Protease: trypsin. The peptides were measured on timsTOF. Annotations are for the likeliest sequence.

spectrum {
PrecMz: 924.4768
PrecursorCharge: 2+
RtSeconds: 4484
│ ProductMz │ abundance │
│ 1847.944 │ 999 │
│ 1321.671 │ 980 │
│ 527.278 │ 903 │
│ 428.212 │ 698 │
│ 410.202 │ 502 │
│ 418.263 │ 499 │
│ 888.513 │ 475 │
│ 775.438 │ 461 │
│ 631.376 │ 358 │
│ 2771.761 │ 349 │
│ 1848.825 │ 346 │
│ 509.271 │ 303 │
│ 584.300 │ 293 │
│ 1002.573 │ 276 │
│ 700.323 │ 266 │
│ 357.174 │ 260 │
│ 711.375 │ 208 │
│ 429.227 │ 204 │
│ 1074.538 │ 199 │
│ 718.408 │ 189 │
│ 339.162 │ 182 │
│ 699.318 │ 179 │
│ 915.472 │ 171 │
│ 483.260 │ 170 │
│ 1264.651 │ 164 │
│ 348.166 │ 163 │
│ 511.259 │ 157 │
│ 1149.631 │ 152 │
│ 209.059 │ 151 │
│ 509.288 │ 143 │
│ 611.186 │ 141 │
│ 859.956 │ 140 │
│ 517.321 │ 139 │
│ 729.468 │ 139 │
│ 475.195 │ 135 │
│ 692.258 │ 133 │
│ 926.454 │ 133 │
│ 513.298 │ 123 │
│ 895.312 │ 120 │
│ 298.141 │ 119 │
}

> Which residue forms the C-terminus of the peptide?
Lysine (K).

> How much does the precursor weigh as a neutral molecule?
Multiplying (m/z − 1.00728) by 2 gives a neutral mass of 1846.939 Da.

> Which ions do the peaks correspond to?
ion	m/z
y4	418.26
y6 +NV	631.38
y7 +S	718.41
y8 +G	775.44
y9 +L	888.51
y10 +N	1002.57
y11 +F	1149.63
y12 +D	1264.65
y13 +G	1321.67
y17(2+)	859.96
b3 +ENL	357.17
b4 +A	428.21
b5 +V	527.28
b6 +G	584.30
b7 +D	699.32
b3-18	339.16
b4-18	410.20
b5-18	509.27
parent-18(2+)	915.47
parent	1847.94

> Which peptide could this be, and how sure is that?
ENLAVGDFNLGSNVSLAK (confidence 0.99)

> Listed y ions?
y4, y6, y7, y8, y9, y10, y11, y12, y13 and y17.

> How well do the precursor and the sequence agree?
m/z calculated: 924.4785. Resulting error: -1.9 ppm.

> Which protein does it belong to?
Serine/threonine kinase 31 (STK31, A0AAA9TTV1), residues 286 to 303.